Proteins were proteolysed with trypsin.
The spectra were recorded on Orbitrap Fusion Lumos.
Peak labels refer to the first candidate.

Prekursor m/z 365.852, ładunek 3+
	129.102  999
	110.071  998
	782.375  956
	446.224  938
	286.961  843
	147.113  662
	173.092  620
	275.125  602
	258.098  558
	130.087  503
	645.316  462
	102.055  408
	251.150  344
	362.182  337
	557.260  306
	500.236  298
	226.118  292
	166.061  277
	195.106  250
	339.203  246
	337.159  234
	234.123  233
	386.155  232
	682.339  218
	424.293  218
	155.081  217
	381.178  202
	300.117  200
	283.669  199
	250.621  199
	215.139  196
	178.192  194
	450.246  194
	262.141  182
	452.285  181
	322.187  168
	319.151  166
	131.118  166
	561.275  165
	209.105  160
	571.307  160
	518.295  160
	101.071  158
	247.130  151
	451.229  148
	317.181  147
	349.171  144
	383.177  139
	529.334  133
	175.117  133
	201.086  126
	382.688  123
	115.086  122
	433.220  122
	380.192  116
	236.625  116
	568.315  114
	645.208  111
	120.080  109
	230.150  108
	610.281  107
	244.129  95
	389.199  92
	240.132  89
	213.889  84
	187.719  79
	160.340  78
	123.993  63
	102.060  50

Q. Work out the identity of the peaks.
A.
- 129.102: y1-H2O
- 110.071: imm H
- 782.375: y7
- 446.224: y4
- 147.113: y1
- 173.092: a2
- 130.087: y1-NH3
- 645.316: y6
- 102.055: imm E
- 362.182: int EIH-H2O
- 557.260: y5-NH3
- 226.118: b4(2+)
- 337.159: int HAQ
- 300.117: int PSD
- 450.246: int IHAQ
- 262.141: y2
- 322.187: int IHA
- 101.071: imm Q
- 451.229: b4
- 349.171: y3
- 383.177: y7-NH3(2+)
- 201.086: b2
- 382.688: y7-H2O(2+)
- 433.220: b4-H2O
- 380.192: int EIH
- 244.129: y2-H2O

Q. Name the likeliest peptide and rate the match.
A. AEIHAQPSDK (almost certain)